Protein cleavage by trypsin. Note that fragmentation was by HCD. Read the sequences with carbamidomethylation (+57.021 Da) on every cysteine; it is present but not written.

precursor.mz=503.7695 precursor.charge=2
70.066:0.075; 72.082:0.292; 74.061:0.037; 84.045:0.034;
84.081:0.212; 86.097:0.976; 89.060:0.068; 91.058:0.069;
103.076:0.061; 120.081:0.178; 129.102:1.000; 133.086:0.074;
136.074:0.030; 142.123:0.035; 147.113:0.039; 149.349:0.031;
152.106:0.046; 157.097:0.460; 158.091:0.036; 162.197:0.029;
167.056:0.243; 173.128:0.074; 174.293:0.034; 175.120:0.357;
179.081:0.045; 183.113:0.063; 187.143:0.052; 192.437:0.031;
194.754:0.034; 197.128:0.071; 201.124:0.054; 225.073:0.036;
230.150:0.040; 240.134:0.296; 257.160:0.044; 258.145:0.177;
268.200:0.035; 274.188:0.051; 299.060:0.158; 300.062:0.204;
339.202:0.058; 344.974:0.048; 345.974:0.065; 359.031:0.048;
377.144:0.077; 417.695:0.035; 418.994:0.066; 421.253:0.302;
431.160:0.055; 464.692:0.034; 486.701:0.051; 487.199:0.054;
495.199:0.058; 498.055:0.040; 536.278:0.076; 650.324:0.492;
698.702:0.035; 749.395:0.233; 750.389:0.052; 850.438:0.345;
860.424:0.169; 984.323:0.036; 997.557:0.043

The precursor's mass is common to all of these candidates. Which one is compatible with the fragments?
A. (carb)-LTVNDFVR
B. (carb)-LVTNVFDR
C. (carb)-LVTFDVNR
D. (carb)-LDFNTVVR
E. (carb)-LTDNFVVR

(carb)-LTVNDFVR (A). Matching b and y ions: 9 for A, 5 for B, 4 for C, 4 for D and 6 for E.

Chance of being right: 99%
Annotated peaks: y1 at 175.120, y2 at 274.188, y3 at 421.253, y4 at 536.278, y5 at 650.324, y6 at 749.395, y7 at 850.438, b1 at 157.097, b2 at 258.145, y1-NH3 at 158.091, y2-NH3 at 257.160, b2-H2O at 240.134, b3-H2O at 339.202, a1 at 129.102, a2 at 230.150, TV-CO internal at 173.128, TV-H2O internal at 183.113, TV internal at 201.124, NDF internal at 377.144, imm. V at 72.082, imm. T at 74.061, imm. L/I at 86.097, imm. F at 120.081